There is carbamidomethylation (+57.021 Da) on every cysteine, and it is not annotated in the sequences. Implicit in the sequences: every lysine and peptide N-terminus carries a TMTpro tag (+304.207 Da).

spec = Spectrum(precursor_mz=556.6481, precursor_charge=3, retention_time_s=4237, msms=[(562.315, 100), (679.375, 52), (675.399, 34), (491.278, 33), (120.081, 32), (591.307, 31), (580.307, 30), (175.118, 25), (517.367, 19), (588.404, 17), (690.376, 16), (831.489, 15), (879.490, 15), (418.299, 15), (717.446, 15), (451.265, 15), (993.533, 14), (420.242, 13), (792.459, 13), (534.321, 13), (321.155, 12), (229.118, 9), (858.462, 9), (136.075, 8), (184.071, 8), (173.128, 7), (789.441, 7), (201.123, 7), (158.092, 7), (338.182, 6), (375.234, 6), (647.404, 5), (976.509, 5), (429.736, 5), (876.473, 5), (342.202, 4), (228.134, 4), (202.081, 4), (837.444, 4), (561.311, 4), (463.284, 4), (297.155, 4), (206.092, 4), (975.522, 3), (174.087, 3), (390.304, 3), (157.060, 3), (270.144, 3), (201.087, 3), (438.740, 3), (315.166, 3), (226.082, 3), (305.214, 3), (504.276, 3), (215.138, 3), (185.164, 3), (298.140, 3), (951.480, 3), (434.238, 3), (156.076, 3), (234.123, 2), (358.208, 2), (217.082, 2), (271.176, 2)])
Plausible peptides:
  DAAINSLVEIYR (0.99)
Modified residues: only the fixed ones
Elemental formula: C68[13C]7H123N17[15N]2O23
Calculated mass: 1666.9215 Da
Error: +0.6 ppm
Share of listed intensity explained: 68%
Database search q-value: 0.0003
Protein: CLIP-associating protein 1 (CLASP1, Q7Z460)
Residues: 185-196
Precursor neutral mass: 1666.922 Da
Order taken from the database: none
Assignments:
* 136.075 = immonium Y
* 158.092 = y1-NH3
* 173.128 = int SL-CO
* 174.087 = int NS-CO
* 175.118 = y1
* 184.071 = int NS-H2O
* 201.123 = int SL
* 202.081 = int NS
* 228.134 = int IN
* 229.118 = int VE
* 297.155 = int INS-H2O
* 305.214 = tag ion
* 315.166 = int INS
* 321.155 = y2-NH3
* 338.182 = y2
* 342.202 = int LVE
* 420.242 = b1
* 434.238 = y3-NH3
* 451.265 = y3
* 463.284 = a2
* 491.278 = b2
* 534.321 = a3
* 562.315 = b3
* 580.307 = y4
* 647.404 = a4
* 675.399 = b4
* 679.375 = y5
* 789.441 = b5
* 792.459 = y6
* 858.462 = b6-H2O
* 876.473 = b6
* 879.490 = y7
* 975.522 = y8-H2O
* 976.509 = y8-NH3
* 993.533 = y8

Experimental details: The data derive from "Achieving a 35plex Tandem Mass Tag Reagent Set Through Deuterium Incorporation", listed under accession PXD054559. Species sampled: Homo sapiens. Sample details: material: cells. The peptides result from digestion with trypsin. These are HCD spectra.